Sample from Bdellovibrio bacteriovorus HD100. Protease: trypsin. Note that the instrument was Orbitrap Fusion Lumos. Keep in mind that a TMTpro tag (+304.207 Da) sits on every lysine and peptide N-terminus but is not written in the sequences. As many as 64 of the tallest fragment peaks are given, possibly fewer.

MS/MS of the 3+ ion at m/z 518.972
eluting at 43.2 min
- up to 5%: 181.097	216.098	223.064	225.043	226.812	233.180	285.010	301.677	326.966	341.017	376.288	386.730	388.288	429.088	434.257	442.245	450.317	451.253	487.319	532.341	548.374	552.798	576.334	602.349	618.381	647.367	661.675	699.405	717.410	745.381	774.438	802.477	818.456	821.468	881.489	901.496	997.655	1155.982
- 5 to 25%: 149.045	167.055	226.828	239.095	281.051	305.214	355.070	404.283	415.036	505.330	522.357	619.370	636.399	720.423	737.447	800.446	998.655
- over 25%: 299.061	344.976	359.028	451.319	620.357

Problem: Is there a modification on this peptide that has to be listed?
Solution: No modification to report.

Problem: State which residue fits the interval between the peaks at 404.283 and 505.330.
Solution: The difference is 101.047, which corresponds to threonine (T), residue mass 101.048.

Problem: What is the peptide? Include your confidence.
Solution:
#1 VTDPTTNAK (99%)

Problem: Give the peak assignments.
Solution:
| m/z | ion |
|---|---|
| 451.32 | y1 |
| 522.36 | y2 |
| 636.40 | y3 |
| 737.45 | y4 |
| 404.28 | b1 |
| 505.33 | b2 |
| 620.36 | b3 |
| 717.41 | b4 |
| 818.46 | b5 |
| 619.37 | y3-NH3 |
| 720.42 | y4-NH3 |
| 821.47 | y5-NH3 |
| 487.32 | b2-H2O |
| 602.35 | b3-H2O |
| 699.41 | b4-H2O |
| 800.45 | b5-H2O |
| 901.50 | b6-H2O |
| 376.29 | a1 |
| 216.10 | internal-TN |
| 305.21 | tag ion |

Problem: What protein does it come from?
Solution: Outer membrane lipoprotein Blc (blc, Q6MH35), residues 90 to 98.

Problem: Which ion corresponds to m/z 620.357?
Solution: The ion b3 gives the peak at m/z 620.357; it corresponds to the first 3 residues (VTD), charge 1+.

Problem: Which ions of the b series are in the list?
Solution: b1, b2, b3, b4 and b5.

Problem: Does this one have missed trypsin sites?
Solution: No site was missed.